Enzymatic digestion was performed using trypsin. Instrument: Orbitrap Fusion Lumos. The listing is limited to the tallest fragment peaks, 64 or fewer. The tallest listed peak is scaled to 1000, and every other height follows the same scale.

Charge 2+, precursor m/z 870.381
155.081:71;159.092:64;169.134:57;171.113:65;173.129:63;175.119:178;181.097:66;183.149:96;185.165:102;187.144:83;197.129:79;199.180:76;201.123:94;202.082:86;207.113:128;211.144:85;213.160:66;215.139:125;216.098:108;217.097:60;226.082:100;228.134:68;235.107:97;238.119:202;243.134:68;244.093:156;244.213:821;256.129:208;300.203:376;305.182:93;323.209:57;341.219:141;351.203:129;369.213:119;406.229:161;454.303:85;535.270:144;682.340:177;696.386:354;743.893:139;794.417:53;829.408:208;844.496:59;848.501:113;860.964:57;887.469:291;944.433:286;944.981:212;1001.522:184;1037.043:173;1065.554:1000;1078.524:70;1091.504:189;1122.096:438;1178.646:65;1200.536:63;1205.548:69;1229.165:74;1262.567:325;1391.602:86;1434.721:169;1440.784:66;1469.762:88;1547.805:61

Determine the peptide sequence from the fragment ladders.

The neutral mass of the precursor (m/z 870.381, 2+) is 1738.747 Da.

y ions in order from the C-terminus, measured from water plus a proton (19.018):
y ion 305.182: +286.164 = a gap that this step does not resolve
y ion 406.229: +101.047 = T
y ion 535.270: +129.041 = E
y ion 682.340: +147.070 = F
y ion 829.408: +147.068 = F
y ion 944.433: +115.025 = D
y ion 1091.504: +147.071 = F
y ion 1205.548: +114.044 = N
y ion 1262.567: +57.019 = G
y ion 1391.602: +129.035 = E
Gap from the last y ion to MH+: 348.15 = a gap that this step does not resolve

Result: [348.15 Da]EGNFDFFET[286.164 Da], incomplete where a mass is shown.

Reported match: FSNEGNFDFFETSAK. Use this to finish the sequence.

348.15 = FSN (calculated 348.143)
286.164 = SAK (calculated 286.164)
Whole peptide: calculated 1738.747 Da, measured 1738.747.

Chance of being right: 99%
Annotation: {"y3": 305.182, "y4": 406.229, "y5": 535.270, "y6": 682.340, "y7": 829.408, "y8": 944.433, "y9": 1091.504, "y10": 1205.548, "y11": 1262.567, "y12": 1391.602, "b2": 235.107, "y2-NH3": 201.123, "b2-H2O": 217.097, "a2": 207.113}